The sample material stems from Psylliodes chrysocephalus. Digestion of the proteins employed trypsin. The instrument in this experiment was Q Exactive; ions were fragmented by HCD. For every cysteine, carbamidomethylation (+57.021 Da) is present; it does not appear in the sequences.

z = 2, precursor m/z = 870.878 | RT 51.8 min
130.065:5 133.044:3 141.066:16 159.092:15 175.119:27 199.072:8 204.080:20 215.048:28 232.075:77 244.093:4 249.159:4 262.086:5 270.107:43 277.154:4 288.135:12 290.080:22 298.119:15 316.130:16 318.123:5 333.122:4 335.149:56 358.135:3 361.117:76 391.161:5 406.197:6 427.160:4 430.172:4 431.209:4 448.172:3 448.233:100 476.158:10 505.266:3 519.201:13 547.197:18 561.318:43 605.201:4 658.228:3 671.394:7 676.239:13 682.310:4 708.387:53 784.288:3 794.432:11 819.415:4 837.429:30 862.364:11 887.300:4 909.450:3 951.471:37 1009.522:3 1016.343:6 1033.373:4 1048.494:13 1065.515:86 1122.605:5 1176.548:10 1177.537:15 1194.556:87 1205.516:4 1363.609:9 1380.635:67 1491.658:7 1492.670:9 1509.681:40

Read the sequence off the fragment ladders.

The precursor, m/z 870.878 with charge state 2+, has neutral mass 1739.741 Da.

y ladder as read from the C-terminus, with water plus a proton (19.018) as the base:
y1 175.119: +156.101 = R
y2 335.149: +160.030 = C(+57.02)
y3 448.233: +113.084 = L/I
y4 561.318: +113.085 = L/I
y5 708.387: +147.069 = F
y6 837.429: +129.042 = E
y7 951.471: +114.042 = N
y8 1065.515: +114.044 = N
y9 1194.556: +129.041 = E
y10 1380.635: +186.079 = W
y11 1509.681: +129.046 = E
Delta mass, final y ion to intact peptide (MH+): 231.07 = possibly A + C(+57.02) (order not shown)

Here is the b series, read from the N-terminus and starting from a proton (1.007):
b2 232.075: +231.068 = possibly A + C(+57.02) (order not shown)
b3 361.117: +129.042 = E
b4 547.197: +186.080 = W
b5 676.239: +129.042 = E
b 1033.373: +357.134 = an unresolved gap

These singly charged ions give only part of the sequence: {231.068}EWENNEFLLCR. L = Leu or Ile.

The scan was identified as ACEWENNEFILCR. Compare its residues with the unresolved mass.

231.068: AC[+57.0215], 231.068 by calculation
Its calculated mass is 1739.740 Da, and the precursor gives 1739.741.

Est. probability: 99%
Assignments: 175.12 -> y1+ | 335.15 -> y2+ | 448.23 -> y3+ | 561.32 -> y4+ | 708.39 -> y5+ | 837.43 -> y6+ | 951.47 -> y7+ | 1065.52 -> y8+ | 1194.56 -> y9+ | 1380.64 -> y10+ | 1509.68 -> y11+ | 232.08 -> b2+ | 361.12 -> b3+ | 547.20 -> b4+ | 676.24 -> b5+ | 1033.37 -> b8+ | 318.12 -> y2-NH3+ | 431.21 -> y3-NH3+ | 819.42 -> y6-H2O+ | 1048.49 -> y8-NH3+ | 1176.55 -> y9-H2O+ | 1177.54 -> y9-NH3+ | 1363.61 -> y10-NH3+ | 682.31 -> y10-NH3++ | 1491.66 -> y11-H2O+ | 658.23 -> b5-H2O+ | 887.30 -> b7-NH3+ | 1016.34 -> b8-NH3+ | 204.08 -> a2+ | 333.12 -> a3+ | 519.20 -> a4+ | 862.36 -> prec-NH3++ | 244.09 -> internal EN | 262.09 -> internal CE-CO | 288.14 -> internal EW-CO | 290.08 -> internal CE | 298.12 -> internal EW-H2O | 316.13 -> internal EW | 358.14 -> internal ENN | 391.16 -> internal NEF | 430.17 -> internal WEN | 476.16 -> internal CEW | 605.20 -> internal CEWE | 133.04 -> imm C(cam) | 159.09 -> imm W | 1492.67 -> y11-H2O+ 13C